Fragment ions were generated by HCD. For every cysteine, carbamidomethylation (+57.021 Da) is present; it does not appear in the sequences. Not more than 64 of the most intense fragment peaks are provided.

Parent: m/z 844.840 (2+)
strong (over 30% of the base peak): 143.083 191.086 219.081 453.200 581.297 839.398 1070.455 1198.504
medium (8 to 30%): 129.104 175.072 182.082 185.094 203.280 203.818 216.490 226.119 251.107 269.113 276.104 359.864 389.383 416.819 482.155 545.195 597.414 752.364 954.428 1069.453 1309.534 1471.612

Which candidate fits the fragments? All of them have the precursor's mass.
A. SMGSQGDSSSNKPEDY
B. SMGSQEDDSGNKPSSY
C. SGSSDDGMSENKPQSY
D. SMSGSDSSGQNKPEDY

Candidate B.

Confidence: very strong, 99%
Peak identities: 453.200 y4 | 191.086 a2 | 219.081 b2 | 581.297 y5 | 1198.504 y11 | 839.398 y8 | 1069.453 y10 | 276.104 b3 | 954.428 y9 | 752.364 y7 | 1309.534 y12-NH3 | 269.113 y2 | 182.082 y1 | 251.107 y2-H2O | 185.094 int. PS | 175.072 int. SS